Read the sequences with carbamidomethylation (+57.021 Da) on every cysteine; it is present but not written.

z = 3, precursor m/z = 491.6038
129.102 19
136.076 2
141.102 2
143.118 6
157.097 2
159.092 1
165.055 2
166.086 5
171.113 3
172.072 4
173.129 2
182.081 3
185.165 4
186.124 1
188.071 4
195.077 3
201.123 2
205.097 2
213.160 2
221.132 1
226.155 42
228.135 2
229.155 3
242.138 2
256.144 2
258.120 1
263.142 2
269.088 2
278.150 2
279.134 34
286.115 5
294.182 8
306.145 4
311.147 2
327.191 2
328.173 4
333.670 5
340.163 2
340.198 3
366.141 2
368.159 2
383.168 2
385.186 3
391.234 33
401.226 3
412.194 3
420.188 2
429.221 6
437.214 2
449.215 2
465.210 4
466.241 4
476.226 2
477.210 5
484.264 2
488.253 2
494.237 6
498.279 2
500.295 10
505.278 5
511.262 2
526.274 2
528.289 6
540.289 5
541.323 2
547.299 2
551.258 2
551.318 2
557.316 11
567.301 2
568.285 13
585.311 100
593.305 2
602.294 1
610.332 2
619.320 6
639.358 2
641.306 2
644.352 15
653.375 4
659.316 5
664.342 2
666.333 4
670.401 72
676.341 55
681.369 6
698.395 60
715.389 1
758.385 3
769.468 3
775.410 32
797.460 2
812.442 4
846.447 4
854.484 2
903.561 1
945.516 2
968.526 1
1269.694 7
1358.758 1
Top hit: NGRTVGIVGNNPKF
Est. probability: 0.99
Monoisotopic mass: 1471.7896 Da | Matched intensity: 76% | Backbone bonds with an ion: 13 of 13 | Source protein: Propionyl-CoA carboxylase beta chain, mitochondrial (pccb-1, Q20676) | Position in protein: 344-357 | Protein's organism: Caenorhabditis elegans | Specificity: one end was not made by the enzyme | Order taken from the database: none
What each peak is:
y1 +F: 166.086
y2 +K: 294.182
y3 +P: 391.234
y4 +N: 505.278
y5 +N: 619.320
y6 +G: 676.341
y7 +V: 775.410
y9 +GI: 945.516
y13: 1358.758
b2 +NG: 172.072
b3 +R: 328.173
b4 +T: 429.221
b5 +V: 528.289
b6 +G: 585.311
b7 +I: 698.395
b8 +V: 797.460
b9 +G: 854.484
b10 +N: 968.526
y4-NH3: 488.253
y5-NH3: 602.294
y6-NH3: 659.316
y7-NH3: 758.385
b3-NH3: 311.147
b4-NH3: 412.194
b5-NH3: 511.262
b6-H2O: 567.301
b6-NH3: 568.285
b7-NH3: 681.369
a4: 401.226
a5: 500.295
a6: 557.316
a7: 670.401
a8: 769.468
int. VG-CO: 129.102
int. GI-CO: 143.118
int. VG: 157.097
int. GI: 171.113
int. TV-CO: 173.129
int. IV-CO: 185.165
int. TV: 201.123
int. IV: 213.160
int. PK: 226.155
int. GNN: 286.115
int. NPK: 340.198
int. GNNP: 383.168
int. VGNN: 385.186

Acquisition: The sample was obtained from Caenorhabditis elegans. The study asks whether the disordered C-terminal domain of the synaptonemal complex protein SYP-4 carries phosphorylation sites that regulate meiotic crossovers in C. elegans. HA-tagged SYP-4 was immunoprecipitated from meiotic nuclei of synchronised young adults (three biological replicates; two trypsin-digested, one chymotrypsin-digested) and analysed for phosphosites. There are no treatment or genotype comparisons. Conditions of this sample: strain: syp-4::ha(ie29); gfp::cosa-1(meIs8); genotype: HA-tagged SYP-4, GFP-tagged COSA-1; material: meiotic nuclei from germline; time: young adult (48 hours after L1); medium: peptone-enriched nematode growth medium with E. coli OP50; treatment: bait: anti-HA antibody (SYP-4::HA); extract: anti-HA immunoprecipitation, in-gel digestion. Protease: chymotrypsin.